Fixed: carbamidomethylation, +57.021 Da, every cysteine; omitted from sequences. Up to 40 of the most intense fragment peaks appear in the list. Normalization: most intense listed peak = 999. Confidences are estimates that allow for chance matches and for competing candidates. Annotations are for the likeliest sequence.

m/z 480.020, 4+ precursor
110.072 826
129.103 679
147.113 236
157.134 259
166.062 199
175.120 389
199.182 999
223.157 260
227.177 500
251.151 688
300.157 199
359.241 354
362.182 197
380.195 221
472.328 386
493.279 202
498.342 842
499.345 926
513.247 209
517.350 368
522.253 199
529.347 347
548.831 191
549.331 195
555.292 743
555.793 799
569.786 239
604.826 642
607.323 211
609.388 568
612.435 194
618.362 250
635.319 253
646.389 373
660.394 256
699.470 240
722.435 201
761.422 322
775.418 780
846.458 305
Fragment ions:
175.120	y1 +R
359.241	y3 +IA
472.328	y4 +I
609.388	y5 +H
555.292	y10^2
604.826	y11^2 +V
110.072	imm. H
555.793	y10^2 13C
Peptide: [Acetyl]-GRARLLVGNDDVHIIAR
Match probability: 0.90
Formula: C82H141N29O24; Theoretical neutral mass: 1916.0704 Da; Explained intensity: 29%; Backbone bonds with an ion: 6 of 16; Protein's organism: Homo sapiens; Measured neutral mass: 1916.051 Da

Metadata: organism=Homo sapiens. Proteolysis was carried out with trypsin. Ions fragmented via HCD.